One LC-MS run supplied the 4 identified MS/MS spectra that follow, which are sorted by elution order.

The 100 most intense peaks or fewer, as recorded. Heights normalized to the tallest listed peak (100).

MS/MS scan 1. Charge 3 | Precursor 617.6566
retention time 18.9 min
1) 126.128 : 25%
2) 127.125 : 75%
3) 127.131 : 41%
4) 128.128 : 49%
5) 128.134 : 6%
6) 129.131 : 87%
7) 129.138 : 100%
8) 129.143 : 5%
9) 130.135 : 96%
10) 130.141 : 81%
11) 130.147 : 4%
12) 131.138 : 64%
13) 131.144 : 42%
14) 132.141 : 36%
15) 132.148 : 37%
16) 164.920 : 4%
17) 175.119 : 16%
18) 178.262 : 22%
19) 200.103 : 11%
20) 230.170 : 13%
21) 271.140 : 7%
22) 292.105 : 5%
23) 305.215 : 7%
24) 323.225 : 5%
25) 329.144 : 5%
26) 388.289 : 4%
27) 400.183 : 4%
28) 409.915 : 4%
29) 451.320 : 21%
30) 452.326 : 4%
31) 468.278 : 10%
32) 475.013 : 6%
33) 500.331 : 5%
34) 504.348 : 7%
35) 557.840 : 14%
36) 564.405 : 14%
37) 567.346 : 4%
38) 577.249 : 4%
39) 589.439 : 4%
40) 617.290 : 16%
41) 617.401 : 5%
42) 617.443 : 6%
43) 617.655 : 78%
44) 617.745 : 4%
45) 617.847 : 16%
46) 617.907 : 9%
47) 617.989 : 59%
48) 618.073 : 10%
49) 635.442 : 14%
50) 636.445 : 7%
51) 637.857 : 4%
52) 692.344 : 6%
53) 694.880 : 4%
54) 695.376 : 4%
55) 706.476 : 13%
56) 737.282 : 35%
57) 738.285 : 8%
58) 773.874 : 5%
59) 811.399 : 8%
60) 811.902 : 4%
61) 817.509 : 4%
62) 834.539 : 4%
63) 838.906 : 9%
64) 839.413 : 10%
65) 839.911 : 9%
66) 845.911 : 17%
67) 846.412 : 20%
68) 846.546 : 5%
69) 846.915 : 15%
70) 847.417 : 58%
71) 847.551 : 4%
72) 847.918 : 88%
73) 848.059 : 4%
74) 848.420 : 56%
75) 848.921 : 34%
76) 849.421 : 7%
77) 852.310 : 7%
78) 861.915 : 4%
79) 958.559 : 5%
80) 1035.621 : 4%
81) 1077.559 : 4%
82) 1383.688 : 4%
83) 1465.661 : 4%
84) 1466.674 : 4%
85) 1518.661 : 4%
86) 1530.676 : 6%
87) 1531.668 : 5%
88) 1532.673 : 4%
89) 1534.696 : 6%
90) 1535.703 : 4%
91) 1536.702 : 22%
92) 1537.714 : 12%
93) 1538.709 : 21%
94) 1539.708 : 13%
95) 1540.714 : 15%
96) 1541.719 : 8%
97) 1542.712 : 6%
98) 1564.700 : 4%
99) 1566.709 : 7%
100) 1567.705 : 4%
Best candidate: [TMTpro]-YVK[TMTpro]DC[Carbamidomethyl]NC[Carbamidomethyl]QR
Certainty: firm, 99%
Fragment ions:
126.128  reporter
127.125  reporter
127.131  reporter
128.128  reporter
128.134  reporter
129.131  reporter
129.138  reporter
129.143  reporter
130.135  reporter
130.141  reporter
130.147  reporter
131.138  reporter
131.144  reporter
132.141  reporter
132.148  reporter
175.119  y1+
305.215  tag ion
468.278  b1+
500.331  b3++
557.840  b4++
567.346  b2+
577.249  y4+
617.655  precursor+++
637.857  b5++
692.344  y8++
694.880  b6++
695.376  b6++ M+1
737.282  y5+
738.285  y5+ M+1
852.310  y6+
1383.688  y8+

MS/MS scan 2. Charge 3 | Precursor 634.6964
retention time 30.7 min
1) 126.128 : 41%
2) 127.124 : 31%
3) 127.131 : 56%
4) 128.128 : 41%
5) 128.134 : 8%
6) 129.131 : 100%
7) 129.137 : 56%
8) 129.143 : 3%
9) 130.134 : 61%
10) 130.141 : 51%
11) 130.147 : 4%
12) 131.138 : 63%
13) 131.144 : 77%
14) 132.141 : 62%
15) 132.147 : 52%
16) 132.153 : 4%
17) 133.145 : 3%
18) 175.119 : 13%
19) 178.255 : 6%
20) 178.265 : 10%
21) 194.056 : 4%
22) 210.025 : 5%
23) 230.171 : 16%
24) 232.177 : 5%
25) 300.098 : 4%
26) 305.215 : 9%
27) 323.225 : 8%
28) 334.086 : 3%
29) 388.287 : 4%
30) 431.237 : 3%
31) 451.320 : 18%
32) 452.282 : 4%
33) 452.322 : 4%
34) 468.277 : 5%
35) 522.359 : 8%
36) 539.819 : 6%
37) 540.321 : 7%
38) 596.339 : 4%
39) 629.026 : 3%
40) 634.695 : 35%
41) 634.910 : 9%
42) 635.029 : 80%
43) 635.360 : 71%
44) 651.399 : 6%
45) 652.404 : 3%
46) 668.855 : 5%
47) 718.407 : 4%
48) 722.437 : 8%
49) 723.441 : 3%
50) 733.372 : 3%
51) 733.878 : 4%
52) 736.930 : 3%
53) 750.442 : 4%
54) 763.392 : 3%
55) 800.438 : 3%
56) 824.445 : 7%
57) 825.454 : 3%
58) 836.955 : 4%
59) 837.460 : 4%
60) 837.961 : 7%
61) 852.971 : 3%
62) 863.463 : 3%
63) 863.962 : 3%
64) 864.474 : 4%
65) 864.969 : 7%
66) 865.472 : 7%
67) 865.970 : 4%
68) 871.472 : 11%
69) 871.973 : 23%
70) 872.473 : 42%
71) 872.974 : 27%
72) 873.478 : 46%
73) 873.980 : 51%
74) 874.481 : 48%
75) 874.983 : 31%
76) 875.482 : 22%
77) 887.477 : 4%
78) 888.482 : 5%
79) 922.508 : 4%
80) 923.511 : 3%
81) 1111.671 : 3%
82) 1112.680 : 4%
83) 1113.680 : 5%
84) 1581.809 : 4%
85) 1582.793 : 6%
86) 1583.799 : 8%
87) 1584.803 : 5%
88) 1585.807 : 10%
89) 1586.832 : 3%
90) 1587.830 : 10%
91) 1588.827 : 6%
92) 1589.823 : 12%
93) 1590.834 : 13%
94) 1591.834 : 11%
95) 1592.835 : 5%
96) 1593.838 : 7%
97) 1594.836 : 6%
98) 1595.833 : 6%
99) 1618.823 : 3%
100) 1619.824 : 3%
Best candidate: [TMTpro]-YGALDK[TMTpro]NTAQGR
Certainty: good, 90%
Fragment ions:
126.128  reporter
127.124  reporter
127.131  reporter
128.128  reporter
128.134  reporter
129.131  reporter
129.137  reporter
129.143  reporter
130.134  reporter
130.141  reporter
130.147  reporter
131.138  reporter
131.144  reporter
132.141  reporter
132.147  reporter
132.153  reporter
133.145  reporter
175.119  y1+
305.215  tag ion
431.237  y4+
468.277  b1+
539.819  y7++
540.321  y7++ M+1
596.339  b3+
629.026  precursor-NH3+++
634.695  precursor+++
824.445  b5+
825.454  b5+ M+1
864.474  b11++
864.969  b11++ M+1
865.472  b11++ M+2
865.970  b11++ M+3

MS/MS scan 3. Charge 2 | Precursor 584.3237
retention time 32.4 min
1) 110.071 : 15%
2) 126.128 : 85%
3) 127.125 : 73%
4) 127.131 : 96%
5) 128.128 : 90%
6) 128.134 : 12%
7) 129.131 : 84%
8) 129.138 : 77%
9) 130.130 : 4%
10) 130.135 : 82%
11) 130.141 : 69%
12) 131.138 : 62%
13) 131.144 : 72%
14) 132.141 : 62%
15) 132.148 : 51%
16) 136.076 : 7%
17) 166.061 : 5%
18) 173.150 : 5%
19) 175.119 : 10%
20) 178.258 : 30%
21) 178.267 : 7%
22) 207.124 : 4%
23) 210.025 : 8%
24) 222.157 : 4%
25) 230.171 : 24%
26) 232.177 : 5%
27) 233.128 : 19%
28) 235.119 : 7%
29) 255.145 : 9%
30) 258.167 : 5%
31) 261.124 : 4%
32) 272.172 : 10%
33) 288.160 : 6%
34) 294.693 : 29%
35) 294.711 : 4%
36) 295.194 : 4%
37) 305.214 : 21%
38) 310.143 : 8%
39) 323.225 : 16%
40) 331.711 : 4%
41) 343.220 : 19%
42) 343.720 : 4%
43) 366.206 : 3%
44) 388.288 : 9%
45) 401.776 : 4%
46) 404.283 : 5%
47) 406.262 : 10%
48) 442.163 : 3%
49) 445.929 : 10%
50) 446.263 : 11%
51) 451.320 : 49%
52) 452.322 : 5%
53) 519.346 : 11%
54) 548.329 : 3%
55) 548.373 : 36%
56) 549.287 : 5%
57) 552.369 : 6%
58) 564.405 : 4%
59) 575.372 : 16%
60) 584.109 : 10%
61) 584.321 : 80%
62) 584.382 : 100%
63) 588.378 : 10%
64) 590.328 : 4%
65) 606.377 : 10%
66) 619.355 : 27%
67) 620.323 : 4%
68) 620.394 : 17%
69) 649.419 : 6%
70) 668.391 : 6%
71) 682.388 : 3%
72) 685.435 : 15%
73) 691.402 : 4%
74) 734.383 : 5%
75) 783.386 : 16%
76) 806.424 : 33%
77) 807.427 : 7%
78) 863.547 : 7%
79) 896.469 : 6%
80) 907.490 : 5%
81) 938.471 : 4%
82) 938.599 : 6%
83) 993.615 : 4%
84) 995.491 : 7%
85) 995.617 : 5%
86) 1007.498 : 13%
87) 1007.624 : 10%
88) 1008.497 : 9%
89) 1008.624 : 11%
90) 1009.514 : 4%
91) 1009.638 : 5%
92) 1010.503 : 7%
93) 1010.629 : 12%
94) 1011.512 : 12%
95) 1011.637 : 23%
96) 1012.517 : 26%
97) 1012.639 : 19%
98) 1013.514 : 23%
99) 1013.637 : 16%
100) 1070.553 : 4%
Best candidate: [TMTpro]-EDAYIPR
Certainty: good, 90%
Fragment ions:
126.128  reporter
127.125  reporter
127.131  reporter
128.128  reporter
128.134  reporter
129.131  reporter
129.138  reporter
130.130  reporter
130.135  reporter
130.141  reporter
131.138  reporter
131.144  reporter
132.141  reporter
132.148  reporter
136.076  Imm-Y
175.119  y1+
255.145  y2-NH3+
272.172  y2+
305.214  tag ion
406.262  a1+
549.287  b2+
584.321  precursor++
619.355  y5+
620.323  b3+
734.383  y6+
783.386  b4+
896.469  b5+

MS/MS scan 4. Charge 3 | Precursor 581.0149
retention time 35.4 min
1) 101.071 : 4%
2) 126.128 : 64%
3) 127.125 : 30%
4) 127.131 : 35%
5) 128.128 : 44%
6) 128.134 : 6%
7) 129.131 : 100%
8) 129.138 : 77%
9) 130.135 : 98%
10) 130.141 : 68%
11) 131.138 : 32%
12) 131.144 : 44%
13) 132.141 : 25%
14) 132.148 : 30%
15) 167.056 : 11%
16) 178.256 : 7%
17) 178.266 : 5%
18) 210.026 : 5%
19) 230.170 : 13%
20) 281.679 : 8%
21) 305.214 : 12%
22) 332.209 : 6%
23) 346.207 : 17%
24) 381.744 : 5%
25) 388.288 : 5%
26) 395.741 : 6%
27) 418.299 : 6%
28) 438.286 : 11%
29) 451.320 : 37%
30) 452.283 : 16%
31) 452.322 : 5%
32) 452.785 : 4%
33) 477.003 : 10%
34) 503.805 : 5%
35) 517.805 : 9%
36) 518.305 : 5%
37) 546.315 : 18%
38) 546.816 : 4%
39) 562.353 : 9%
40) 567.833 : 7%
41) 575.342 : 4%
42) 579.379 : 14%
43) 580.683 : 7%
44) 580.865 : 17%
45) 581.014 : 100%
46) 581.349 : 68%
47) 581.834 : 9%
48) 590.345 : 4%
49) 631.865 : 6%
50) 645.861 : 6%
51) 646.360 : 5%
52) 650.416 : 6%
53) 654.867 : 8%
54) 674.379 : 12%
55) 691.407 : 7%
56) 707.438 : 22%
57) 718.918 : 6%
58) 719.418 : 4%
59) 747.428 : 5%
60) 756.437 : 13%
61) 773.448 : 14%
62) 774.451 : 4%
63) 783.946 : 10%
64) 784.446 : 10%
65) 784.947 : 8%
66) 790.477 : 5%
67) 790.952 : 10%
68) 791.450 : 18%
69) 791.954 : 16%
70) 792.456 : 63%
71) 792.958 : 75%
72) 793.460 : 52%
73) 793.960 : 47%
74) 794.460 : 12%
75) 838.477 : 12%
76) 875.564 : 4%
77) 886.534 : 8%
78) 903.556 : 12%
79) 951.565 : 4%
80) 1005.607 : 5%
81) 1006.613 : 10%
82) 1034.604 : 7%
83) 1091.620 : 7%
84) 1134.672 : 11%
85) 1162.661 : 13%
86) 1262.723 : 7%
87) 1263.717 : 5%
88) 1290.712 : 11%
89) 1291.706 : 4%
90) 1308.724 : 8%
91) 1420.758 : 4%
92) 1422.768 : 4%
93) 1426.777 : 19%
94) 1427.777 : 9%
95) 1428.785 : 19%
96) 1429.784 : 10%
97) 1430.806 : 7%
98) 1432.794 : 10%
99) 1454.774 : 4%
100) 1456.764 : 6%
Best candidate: [TMTpro]-RTEVLMGAQK[TMTpro]
Certainty: firm, 99%
Fragment ions:
101.071  Imm-Q
126.128  reporter
127.125  reporter
127.131  reporter
128.128  reporter
128.134  reporter
129.131  reporter
129.138  reporter
130.135  reporter
130.141  reporter
131.138  reporter
131.144  reporter
132.141  reporter
132.148  reporter
281.679  y2-NH3++
305.214  tag ion
346.207  b3++
395.741  b4++
451.320  y1+
452.283  b5++
452.322  y1+ M+1
452.785  b5++ M+1
517.805  b6++
518.305  b6++ M+1
546.315  b7++
546.816  b7++ M+1
575.342  precursor-NH3+++
579.379  y2+
581.014  precursor+++
581.349  precursor+++ M+1
590.345  y8++
631.865  y9-H2O++
645.861  b9++
646.360  b9++ M+1
650.416  y3+
674.379  b3-NH3+
691.407  b3+
707.438  y4+
773.448  b4-NH3+
774.451  b4-NH3+ M+1
790.477  b4+
838.477  y5+
875.564  a5+
886.534  b5-NH3+
903.556  b5+
951.565  y6+
1034.604  b6+
1091.620  b7+
1162.661  b8+
1262.723  a9+
1263.717  a9+ M+1
1290.712  b9+
1291.706  b9+ M+1

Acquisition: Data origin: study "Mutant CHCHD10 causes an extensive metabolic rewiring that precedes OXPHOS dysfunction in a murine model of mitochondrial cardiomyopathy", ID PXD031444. Derived from Mus musculus. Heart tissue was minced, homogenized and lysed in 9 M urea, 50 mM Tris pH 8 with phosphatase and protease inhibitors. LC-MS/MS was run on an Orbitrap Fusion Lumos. Recorded for this sample: material: heart. Digested with trypsin. Precursors were fragmented using HCD; instrument: Orbitrap Fusion Lumos.